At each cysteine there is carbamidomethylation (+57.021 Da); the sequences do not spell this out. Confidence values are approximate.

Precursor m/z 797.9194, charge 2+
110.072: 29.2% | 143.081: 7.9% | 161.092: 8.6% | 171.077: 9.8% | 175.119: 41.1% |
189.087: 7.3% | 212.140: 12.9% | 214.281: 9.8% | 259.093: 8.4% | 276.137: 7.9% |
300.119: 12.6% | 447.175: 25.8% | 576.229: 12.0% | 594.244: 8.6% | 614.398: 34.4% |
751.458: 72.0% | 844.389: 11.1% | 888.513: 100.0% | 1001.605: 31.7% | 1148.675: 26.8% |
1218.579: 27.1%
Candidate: STEEFIHHNLVLR [confident]
Mods: none; Chemical formula: C71H111N21O21; Backbone bonds with an ion: 7 of 12; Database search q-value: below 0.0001; Residues whose order the peaks leave open: S1-T2, N9-L12
Interpreted peaks: y_7 888.513, y_6 751.458, y_1 175.119, y_5 614.398, y_8 1001.605, Imm-H 110.072, y_9 1148.675, b_4 447.175, b_3-18 300.119, b_5-18 576.229, b_7 844.389, b_2-18 171.077, a_2 161.092, b_5 594.244, int EE 259.093, b_2 189.087

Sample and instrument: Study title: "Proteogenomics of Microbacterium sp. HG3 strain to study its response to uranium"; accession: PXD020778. Origin (species): Microbacterium sp. The sample: strain: HG3. enzyme=trypsin. Instrument of acquisition: Q Exactive HF.